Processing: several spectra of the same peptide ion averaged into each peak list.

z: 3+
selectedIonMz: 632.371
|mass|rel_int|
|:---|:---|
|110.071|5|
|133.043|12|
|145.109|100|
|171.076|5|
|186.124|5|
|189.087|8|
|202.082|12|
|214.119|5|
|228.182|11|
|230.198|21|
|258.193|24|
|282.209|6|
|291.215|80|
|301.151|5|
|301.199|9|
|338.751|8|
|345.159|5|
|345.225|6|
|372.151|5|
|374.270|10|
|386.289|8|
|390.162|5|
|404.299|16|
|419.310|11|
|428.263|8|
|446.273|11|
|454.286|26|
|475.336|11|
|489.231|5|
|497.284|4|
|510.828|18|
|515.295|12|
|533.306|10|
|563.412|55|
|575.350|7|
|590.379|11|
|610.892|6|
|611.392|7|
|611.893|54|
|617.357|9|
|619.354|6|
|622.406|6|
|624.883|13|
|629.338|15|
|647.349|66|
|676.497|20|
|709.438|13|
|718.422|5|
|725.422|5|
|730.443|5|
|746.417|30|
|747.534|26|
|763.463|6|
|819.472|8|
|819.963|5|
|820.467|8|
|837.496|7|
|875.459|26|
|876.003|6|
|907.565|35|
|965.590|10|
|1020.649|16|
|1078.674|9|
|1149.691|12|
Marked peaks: 145.109 [tag ion]; 291.215 [y1]; 647.349 [b5]; 563.412 [y2]; 907.565 [y5]; 746.417 [b6]; 747.534 [y4]; 875.459 [b7]; 454.286 [y5(2+)]; 258.193 [b1]; 230.198 [a1]; 676.497 [y3]; 510.828 [y6(2+)]; 1020.649 [y6]; 629.338 [b5-H2O]; 624.883 [y8(2+)]; 1149.691 [y7]; 515.295 [b4-H2O]; 133.043 [imm C(cam)]; 202.082 [int(SN)]; 446.273 [b3]; 374.270 [y4(2+)]; 533.306 [b4]; 617.357 [int(C[Carbamidomethyl]AIK[iTRAQ4plex])]; 428.263 [b3-H2O]; 386.289 [int(IK[iTRAQ4plex])]; 338.751 [y3(2+)]; 189.087 [int(ST)]; 575.350 [y7(2+)]; 345.225 [b2]; 282.209 [y2(2+)]; 619.354 [a5]; 301.151 [int(SNV)]; 345.159 [int(IC[Carbamidomethyl]A)]; 186.124 [int(NV-CO)]; 214.119 [int(NV)]; 725.422 [y10(2+)]; 718.422 [a6]; 390.162 [int(STSN)]; 171.076 [int(ST-H2O)]
Ranked matches:
* [iTRAQ4plex]-LSTSNVEIC[Carbamidomethyl]AIK[iTRAQ4plex]K[iTRAQ4plex]	99%
Elemental formula: C74[13C]9H147N20[15N]3O24S; Monoisotopic mass: 1894.0923 Da; Cleavages seen: 12 of 12; Residues the ladder does not order: none

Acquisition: Species of origin: Plasmodium falciparum. Fragmentation was carried out by HCD.